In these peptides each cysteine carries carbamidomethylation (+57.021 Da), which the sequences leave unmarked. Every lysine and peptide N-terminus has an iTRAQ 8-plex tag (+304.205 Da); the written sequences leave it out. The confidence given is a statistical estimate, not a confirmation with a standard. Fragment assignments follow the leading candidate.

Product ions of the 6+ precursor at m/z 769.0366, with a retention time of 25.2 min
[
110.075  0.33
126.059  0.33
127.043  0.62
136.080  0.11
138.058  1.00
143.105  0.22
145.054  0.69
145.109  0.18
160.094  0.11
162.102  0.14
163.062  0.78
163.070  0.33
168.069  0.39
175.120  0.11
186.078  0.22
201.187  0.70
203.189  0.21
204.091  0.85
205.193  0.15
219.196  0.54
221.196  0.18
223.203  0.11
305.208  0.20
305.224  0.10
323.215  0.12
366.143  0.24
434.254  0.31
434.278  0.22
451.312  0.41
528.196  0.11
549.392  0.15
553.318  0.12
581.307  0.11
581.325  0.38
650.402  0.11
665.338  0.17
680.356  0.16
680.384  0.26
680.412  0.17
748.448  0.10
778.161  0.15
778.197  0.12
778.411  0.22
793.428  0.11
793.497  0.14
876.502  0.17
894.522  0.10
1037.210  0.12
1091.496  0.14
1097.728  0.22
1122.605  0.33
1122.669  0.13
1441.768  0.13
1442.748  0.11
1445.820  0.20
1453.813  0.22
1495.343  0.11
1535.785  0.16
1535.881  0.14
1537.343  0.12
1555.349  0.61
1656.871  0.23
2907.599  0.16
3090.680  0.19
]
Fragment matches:
451.312 → y1
1097.728 → y4
650.402 → y6^2
434.254 → b1
581.325 → b2
680.384 → b3
894.522 → b5
876.502 → b5-H2O
1442.748 → b10-H2O
553.318 → a2
168.069 → oxonium HexNAc-2H2O
186.078 → oxonium HexNAc-H2O
204.091 → oxonium HexNAc
366.143 → oxonium HexHexNAc
528.196 → oxonium Hex2HexNAc
778.197 → Y1^4
1453.813 → Y0^2
1555.349 → Y1^2
1656.871 → Y2^2
305.208 → cleaved tag
Assignment: EFVLTLDHSNFSDTIKK with an N-glycan of about 1703 Da, composition not settled
Confidence: highly likely
Other possibilities: none

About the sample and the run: Sample species: Arachis hypogaea. Conditions of this sample: run type: fraction series; material: shell; extract: high-pH reversed-phase peptide fraction; itraq channels: mixed treatment conditions. enzyme=trypsin. Measured on TripleTOF 5600.